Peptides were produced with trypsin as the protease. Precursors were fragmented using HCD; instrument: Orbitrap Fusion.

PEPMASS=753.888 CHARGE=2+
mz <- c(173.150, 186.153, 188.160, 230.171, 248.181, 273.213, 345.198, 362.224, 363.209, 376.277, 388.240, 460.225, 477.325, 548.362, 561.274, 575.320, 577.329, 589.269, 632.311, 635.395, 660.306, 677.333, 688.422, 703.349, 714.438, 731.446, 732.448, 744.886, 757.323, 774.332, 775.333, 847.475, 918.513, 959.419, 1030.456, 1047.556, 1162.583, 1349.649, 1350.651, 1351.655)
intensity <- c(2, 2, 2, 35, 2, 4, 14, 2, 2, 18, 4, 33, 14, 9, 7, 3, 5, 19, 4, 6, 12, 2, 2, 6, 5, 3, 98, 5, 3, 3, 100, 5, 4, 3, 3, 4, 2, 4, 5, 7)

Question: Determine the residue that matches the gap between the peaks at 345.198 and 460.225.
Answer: With a residue mass of 115.027, aspartate (D) matches the gap of 115.027.

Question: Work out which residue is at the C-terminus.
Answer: That is lysine (K).

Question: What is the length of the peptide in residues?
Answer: Its length is 10 residues.

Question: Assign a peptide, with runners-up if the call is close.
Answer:
* [TMT6plex]-DDEADPSATK[TMT6plex] 99%

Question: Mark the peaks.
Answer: y1 +K[TMT6plex] 376.277; y2 +T 477.325; y3 +A 548.362; y4 +S 635.395; y5 +P 732.448; y6 +D 847.475; y7 +A 918.513; y8 +E 1047.556; y9 +D 1162.583; b1 +[TMT6plex]-D 345.198; b2 +D 460.225; b3 +E 589.269; b4 +A 660.306; b5 +D 775.333; b7 +PS 959.419; b8 +A 1030.456; y5-H2O 714.438; b5-H2O 757.323; a3 561.274; a4 632.311; p-H2O 2+ 744.886; whole tag 230.171

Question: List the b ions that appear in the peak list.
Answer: b1, b2, b3, b4, b5, b7 and b8.